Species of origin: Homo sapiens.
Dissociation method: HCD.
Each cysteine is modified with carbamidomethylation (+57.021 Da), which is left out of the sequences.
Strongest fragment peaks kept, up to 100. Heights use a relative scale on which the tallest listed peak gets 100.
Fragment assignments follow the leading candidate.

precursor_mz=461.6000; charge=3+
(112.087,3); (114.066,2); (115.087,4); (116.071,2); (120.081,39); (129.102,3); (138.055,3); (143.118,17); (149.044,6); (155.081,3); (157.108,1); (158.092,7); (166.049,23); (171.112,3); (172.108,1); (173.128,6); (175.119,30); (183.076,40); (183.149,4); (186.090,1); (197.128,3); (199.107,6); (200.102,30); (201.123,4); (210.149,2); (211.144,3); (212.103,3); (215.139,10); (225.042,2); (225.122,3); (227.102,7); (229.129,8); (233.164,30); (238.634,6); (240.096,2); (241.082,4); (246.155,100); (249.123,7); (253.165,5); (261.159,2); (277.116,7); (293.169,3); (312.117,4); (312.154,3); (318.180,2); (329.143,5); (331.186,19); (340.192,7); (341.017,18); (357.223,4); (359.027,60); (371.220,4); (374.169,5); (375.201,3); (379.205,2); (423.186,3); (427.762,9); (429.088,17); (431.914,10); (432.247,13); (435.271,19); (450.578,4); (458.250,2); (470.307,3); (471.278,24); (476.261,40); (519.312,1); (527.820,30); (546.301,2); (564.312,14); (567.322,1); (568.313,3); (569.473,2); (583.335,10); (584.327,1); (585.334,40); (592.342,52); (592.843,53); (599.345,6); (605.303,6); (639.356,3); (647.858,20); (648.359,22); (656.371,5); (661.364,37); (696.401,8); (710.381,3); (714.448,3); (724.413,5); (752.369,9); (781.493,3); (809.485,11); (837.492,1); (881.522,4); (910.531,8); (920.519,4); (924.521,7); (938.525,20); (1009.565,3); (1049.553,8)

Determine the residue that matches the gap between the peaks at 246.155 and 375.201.
Difference 129.046, in line with glutamate (E) (residue mass 129.043).

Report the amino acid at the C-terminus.
Arginine [R].

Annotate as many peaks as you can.
y1+ +R 175.119
y2+ +A 246.155
y3+ +E 375.201
y5+ +PL 585.334
y5++ 293.169
y6++ +R 371.220
y7++ +L 427.762
y8++ +S 471.278
y9++ +L 527.820
y10++ +E 592.342
y11++ +Q 656.371
b2+ +AQ 200.102
b3+ +E 329.143
y1-H2O+ 157.108
y1-NH3+ 158.092
y2-NH3+ 229.129
y5-H2O+ 567.322
y5-NH3+ 568.313
y6-NH3+ 724.413
y7-NH3+ 837.492
y8-NH3+ 924.521
y9-NH3++ 519.312
y10-H2O++ 583.335
y11-NH3++ 647.858
b2-NH3+ 183.076
b3-NH3+ 312.117
a2+ 172.108
int. SLR 357.223
int. LSLR 470.307
Imm-R-NH3 112.087
y10++ 13C 592.843
y11-NH3++ 13C 648.359

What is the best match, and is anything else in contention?
- AQELSLRPLEAR: 90%